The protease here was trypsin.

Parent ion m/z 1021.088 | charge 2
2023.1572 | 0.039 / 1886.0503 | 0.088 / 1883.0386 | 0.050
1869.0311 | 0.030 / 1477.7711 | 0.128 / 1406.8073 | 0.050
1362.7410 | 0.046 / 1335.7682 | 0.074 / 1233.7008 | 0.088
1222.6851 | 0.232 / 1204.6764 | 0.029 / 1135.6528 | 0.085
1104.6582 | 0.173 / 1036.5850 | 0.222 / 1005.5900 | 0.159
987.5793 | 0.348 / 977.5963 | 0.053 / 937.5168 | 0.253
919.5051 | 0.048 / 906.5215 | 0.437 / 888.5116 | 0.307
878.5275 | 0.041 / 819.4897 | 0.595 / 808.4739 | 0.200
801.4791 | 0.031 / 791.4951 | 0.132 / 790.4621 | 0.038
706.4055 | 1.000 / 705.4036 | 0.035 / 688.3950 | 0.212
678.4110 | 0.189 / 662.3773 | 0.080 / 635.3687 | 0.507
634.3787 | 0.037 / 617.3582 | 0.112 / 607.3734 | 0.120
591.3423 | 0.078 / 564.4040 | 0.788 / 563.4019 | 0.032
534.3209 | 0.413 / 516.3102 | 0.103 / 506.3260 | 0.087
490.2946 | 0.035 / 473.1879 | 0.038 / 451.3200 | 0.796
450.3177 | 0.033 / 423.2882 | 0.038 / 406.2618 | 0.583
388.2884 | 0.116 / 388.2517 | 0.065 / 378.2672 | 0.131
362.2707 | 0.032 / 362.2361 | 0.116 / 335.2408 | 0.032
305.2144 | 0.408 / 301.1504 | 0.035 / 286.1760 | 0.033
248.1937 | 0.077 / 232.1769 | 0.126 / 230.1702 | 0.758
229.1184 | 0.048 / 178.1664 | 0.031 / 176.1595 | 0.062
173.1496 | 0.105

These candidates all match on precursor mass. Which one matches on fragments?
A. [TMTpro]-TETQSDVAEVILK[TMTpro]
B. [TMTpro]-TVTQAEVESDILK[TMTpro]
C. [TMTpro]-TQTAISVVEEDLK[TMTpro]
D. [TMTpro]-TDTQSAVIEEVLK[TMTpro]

C.

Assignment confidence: 99%
Peaks accounted for:
int(VE) 229.1184
int(TAI) 286.1760
int(QTA) 301.1504
whole tag 305.2144
a1 378.2672
b1 406.2618
y1 451.3200
int(VEED) 473.1879
a2 506.3260
b2-18 516.3102
b2 534.3209
y2 564.4040
a3 607.3734
b3-18 617.3582
b3 635.3687
a4 678.4110
b4-18 688.3950
b4 706.4055
y4-18 790.4621
a5 791.4951
b5-18 801.4791
y4 808.4739
b5 819.4897
a6 878.5275
b6-18 888.5116
b6 906.5215
y5-18 919.5051
y5 937.5168
a7 977.5963
b7-18 987.5793
b7 1005.5900
y6 1036.5850
b8 1104.6582
y7 1135.6528
y8-18 1204.6764
y8 1222.6851
b9 1233.7008
y9 1335.7682
b10 1362.7410
y10 1406.8073
b11 1477.7711